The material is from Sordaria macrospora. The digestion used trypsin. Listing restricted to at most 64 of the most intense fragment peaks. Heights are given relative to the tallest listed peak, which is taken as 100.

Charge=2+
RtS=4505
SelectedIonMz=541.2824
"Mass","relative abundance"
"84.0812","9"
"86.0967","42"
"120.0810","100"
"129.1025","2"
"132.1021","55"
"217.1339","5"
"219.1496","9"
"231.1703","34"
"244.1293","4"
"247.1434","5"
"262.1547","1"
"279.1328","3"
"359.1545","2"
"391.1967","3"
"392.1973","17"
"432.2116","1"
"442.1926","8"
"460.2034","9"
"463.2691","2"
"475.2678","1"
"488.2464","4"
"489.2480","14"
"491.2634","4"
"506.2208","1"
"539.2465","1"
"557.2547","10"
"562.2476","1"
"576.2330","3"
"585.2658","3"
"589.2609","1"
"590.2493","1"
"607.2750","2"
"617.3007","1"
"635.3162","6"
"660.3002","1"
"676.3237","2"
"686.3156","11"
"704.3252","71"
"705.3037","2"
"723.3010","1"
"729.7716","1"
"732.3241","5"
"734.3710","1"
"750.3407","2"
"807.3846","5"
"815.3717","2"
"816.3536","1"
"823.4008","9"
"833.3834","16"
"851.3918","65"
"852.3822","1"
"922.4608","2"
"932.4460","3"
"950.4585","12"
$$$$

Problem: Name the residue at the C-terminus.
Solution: That is leucine or isoleucine (L/I).

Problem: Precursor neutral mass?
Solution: 1080.550 Da; that is (m/z − 1.00728) times 2.

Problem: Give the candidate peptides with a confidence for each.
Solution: KDDTPFFVL
Estimated confidence: 99%

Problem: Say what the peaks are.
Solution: 132.1021 is y1 +L; 231.1703 is y2 +V; 244.1293 is b2 +KD; 359.1545 is b3 +D; 460.2034 is b4 +T; 557.2547 is b5 +P; 279.1328 is b5 2+; 704.3252 is b6 +F; 851.3918 is b7 +F; 950.4585 is b8 +V; 442.1926 is b4-H2O; 539.2465 is b5-H2O; 686.3156 is b6-H2O; 833.3834 is b7-H2O; 932.4460 is b8-H2O; 432.2116 is a4; 823.4008 is a7; 922.4608 is a8; 219.1496 is internal-FV-CO; 247.1434 is internal-FV; 392.1973 is internal-PFF; 491.2634 is internal-PFFV; 84.0812 is imm K-NH3; 86.0967 is imm L/I; 120.0810 is imm F